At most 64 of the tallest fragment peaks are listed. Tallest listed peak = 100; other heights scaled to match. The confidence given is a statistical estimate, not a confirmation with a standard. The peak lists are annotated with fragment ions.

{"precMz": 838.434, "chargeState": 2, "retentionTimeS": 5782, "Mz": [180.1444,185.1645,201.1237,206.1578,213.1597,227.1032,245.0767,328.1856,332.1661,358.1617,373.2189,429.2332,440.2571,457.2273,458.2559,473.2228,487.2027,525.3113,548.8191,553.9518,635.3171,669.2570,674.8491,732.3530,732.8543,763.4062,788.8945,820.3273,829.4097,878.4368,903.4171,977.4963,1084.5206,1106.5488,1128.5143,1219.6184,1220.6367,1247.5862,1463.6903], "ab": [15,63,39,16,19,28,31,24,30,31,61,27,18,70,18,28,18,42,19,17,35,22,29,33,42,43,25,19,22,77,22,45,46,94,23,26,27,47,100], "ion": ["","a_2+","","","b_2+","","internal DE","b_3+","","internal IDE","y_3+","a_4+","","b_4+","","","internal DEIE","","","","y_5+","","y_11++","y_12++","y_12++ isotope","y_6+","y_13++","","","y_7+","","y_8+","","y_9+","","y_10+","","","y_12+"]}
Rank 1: VIDEIEVDKFDTPR
Certainty: 99%
Competing matches: none in contention
Modified residues: none
Elemental formula: C74H118N18O26
Calculated monoisotopic mass: 1674.8465 Da
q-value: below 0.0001
Observed mass: 1674.853 Da
Order not shown by the fragments: F10-D11, T12-R14

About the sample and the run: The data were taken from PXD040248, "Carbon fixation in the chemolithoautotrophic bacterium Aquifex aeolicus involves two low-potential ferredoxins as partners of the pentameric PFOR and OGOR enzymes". Taxon: Aquifex aeolicus. The sample: strain: VF5; material: cells; medium: SME mineral medium with thiosulfate under H2/CO2; time: late exponential phase; extract: total protein extract (5% SDS), S-Trap digestion. Peptides were produced with trypsin as the protease. The mass spectrometer used was Q Exactive, with HCD as the fragmentation method.